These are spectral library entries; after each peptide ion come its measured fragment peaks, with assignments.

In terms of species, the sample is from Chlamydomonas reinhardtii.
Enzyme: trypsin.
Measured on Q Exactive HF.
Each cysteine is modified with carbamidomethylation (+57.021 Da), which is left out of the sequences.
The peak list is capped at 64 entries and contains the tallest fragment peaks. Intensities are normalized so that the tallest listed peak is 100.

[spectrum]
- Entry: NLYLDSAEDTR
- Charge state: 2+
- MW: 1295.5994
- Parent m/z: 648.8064
m/z | intensità | assegnazione
---: | ---: | ---:
110.072 | 3 | 
111.056 | 2 | 
129.103 | 6 | 
134.097 | 5 | 
136.076 | 11 | imm(Y)
147.113 | 2 | 
148.087 | 2 | 
155.082 | 1 | 
160.043 | 4 | 
162.066 | 1 | 
164.082 | 2 | 
165.004 | 3 | 
175.120 | 7 | y_1+
178.053 | 19 | 
183.113 | 3 | 
186.149 | 1 | 
189.076 | 1 | 
192.016 | 2 | 
192.997 | 2 | 
200.139 | 18 | a_2+
206.031 | 3 | 
208.108 | 1 | 
210.025 | 77 | 
211.009 | 5 | 
212.021 | 2 | 
215.143 | 1 | 
216.099 | 2 | 
223.107 | 1 | 
226.120 | 2 | 
228.135 | 6 | b_2+
242.114 | 2 | 
251.106 | 1 | 
252.036 | 3 | 
254.285 | 1 | 
257.423 | 1 | 
276.167 | 18 | y_2+
291.045 | 2 | 
303.176 | 3 | 
379.233 | 4 | 
391.197 | 12 | b_3+
410.161 | 3 | 
452.210 | 3 | 
459.298 | 5 | 
473.240 | 4 | 
477.255 | 4 | 
550.241 | 5 | 
604.275 | 12 | 
678.305 | 29 | y_6+
719.366 | 16 | 
793.329 | 43 | y_7+
906.415 | 59 | b_8+
1069.477 | 100 | y_9+
ID confidence: 0.99

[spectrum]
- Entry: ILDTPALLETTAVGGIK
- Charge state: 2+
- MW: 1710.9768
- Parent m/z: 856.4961
m/z | intensità | assegnazione
---: | ---: | ---:
120.081 | 2 | 
129.102 | 1 | y_1-H2O+
136.076 | 2 | 
147.113 | 1 | y_1+
169.098 | 3 | int. PA
178.053 | 1 | 
199.181 | 5 | a_2+
210.025 | 6 | 
217.082 | 3 | int. DT
227.175 | 5 | b_2+
270.144 | 1 | int. TPA
282.180 | 5 | int. PAL
304.792 | 1 | 
312.158 | 2 | 
317.217 | 1 | y_3+
330.167 | 1 | int. LDT
342.202 | 6 | b_3+
363.180 | 1 | 
374.239 | 4 | y_4+
385.169 | 1 | int. DTPA
473.308 | 4 | y_5+
524.306 | 3 | int. PALLE
544.353 | 2 | y_6+
567.316 | 2 | 
593.323 | 3 | b_6-H2O+
625.343 | 3 | 
643.344 | 3 | 
685.364 | 3 | 
694.332 | 3 | 
729.363 | 3 | 
746.445 | 9 | y_8+
797.425 | 7 | 
801.788 | 7 | 
838.768 | 4 | 
875.482 | 33 | y_9+
988.561 | 42 | y_10+
1101.655 | 10 | y_11+
1172.687 | 7 | y_12+
1269.746 | 100 | y_13+
1485.798 | 11 | y_15+
ID confidence: 0.99

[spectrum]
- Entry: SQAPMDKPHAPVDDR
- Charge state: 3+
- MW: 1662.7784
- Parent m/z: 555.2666
m/z | intensità | assegnazione
---: | ---: | ---:
105.066 | 2 | 
129.102 | 1 | 
169.097 | 1 | int. AP
173.128 | 2 | 
175.119 | 5 | y_1+
178.053 | 2 | 
181.061 | 2 | 
199.071 | 1 | b_2-NH3+
201.106 | 1 | 
210.026 | 5 | 
214.053 | 1 | 
216.098 | 10 | b_2+
226.119 | 2 | 
235.119 | 2 | int. PH
244.128 | 2 | int. DK
249.091 | 1 | 
287.135 | 4 | b_3+
290.147 | 14 | y_2+
344.127 | 4 | int. PMD
404.189 | 6 | 
405.186 | 5 | 
415.163 | 3 | int. APMD
453.722 | 5 | y_8++
459.887 | 3 | 
463.221 | 3 | 
472.224 | 5 | int. PMDK
478.231 | 1 | 
504.246 | 2 | y_4+
517.276 | 10 | 
520.767 | 1 | 
536.263 | 1 | 
536.808 | 6 | 
543.261 | 3 | 
545.255 | 1 | 
601.295 | 21 | y_5+
608.776 | 2 | 
614.290 | 2 | 
631.317 | 22 | 
640.807 | 2 | y_11++
672.331 | 15 | y_6+
689.334 | 13 | y_12++
724.847 | 5 | y_13++
742.347 | 18 | 
759.377 | 43 | 
769.359 | 2 | 
777.369 | 6 | 
809.392 | 10 | y_7+
815.403 | 3 | 
842.411 | 27 | 
849.393 | 3 | 
906.441 | 100 | y_8+
943.447 | 7 | 
ID confidence: 0.99

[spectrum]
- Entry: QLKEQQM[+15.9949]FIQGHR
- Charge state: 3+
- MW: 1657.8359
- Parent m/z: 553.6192
m/z | intensità | assegnazione
---: | ---: | ---:
110.072 | 7 | imm(H)
120.081 | 6 | imm(F)
125.071 | 3 | 
127.087 | 3 | 
129.103 | 10 | 
134.072 | 3 | 
136.076 | 7 | 
136.087 | 2 | 
147.113 | 3 | 
155.081 | 4 | 
158.093 | 3 | y_1-NH3+
160.043 | 4 | 
175.119 | 21 | y_1+
178.053 | 17 | 
186.124 | 3 | 
192.999 | 3 | 
197.129 | 7 | 
210.025 | 46 | 
214.156 | 3 | a_2+
224.140 | 2 | b_2-H2O+
252.035 | 4 | 
312.179 | 3 | y_2+
352.174 | 4 | y_3-NH3+
355.071 | 4 | 
355.202 | 4 | 
369.200 | 35 | y_3+
387.872 | 7 | 
392.153 | 3 | 
402.204 | 3 | 
404.191 | 4 | 
410.719 | 14 | 
427.221 | 18 | 
428.852 | 3 | 
452.210 | 4 | 
463.200 | 7 | 
464.256 | 6 | 
470.258 | 5 | 
479.248 | 8 | y_4-H2O+
480.232 | 17 | y_4-NH3+
482.266 | 4 | b_4-NH3+
488.695 | 4 | 
497.258 | 100 | y_4+
501.218 | 3 | 
506.211 | 4 | 
507.750 | 7 | 
517.266 | 6 | 
520.740 | 10 | 
523.246 | 7 | 
526.279 | 6 | 
536.243 | 7 | 
541.259 | 8 | 
543.287 | 6 | 
545.258 | 10 | 
610.341 | 72 | y_5+
709.362 | 10 | y_11++
721.352 | 9 | 
738.381 | 15 | b_6-NH3+
742.352 | 9 | 
749.359 | 11 | 
757.411 | 80 | y_6+
770.374 | 7 | 
840.448 | 28 | y_7-CH4SO+
842.429 | 34 | 
904.450 | 12 | y_7+
ID confidence: 0.99